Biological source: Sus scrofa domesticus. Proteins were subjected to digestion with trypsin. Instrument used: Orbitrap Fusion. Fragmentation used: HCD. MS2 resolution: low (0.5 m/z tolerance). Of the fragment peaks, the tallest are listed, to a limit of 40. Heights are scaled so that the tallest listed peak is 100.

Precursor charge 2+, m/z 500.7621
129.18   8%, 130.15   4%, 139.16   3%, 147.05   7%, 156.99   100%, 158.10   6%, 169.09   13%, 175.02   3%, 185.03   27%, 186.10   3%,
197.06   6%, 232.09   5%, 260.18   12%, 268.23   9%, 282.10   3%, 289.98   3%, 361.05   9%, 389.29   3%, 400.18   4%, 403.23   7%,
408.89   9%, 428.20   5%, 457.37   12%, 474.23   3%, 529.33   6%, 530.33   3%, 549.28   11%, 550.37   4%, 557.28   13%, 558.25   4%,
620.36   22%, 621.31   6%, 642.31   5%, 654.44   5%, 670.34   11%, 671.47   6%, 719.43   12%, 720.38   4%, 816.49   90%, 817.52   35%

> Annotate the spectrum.
a2 156.99 | y7 816.49 | y7 M+1 817.52 | b2 185.03 | y5 620.36 | y8^2 457.37 | y6 719.43 | y2 260.18 | y4 549.28 | y7^2 408.89 | y1-H2O 129.18 | y1 147.05 | y5 M+1 621.31 | y6 M+1 720.38 | y4 M+1 550.37 | b3 282.10 | y3 389.29

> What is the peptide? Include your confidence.
SPPVAC(cam)ELK (99%)

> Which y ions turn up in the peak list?
y1, y2, y3, y4, y5, y6, y7 and y8.

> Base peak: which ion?
At m/z 156.99: a2, corresponding to the first 2 residues (SP), charge 1+, minus CO.

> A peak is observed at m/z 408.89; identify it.
The signal at m/z 408.89 corresponds to y7^2, namely the last 7 residues (PVACELK), charge 2+.

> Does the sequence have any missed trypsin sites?
No.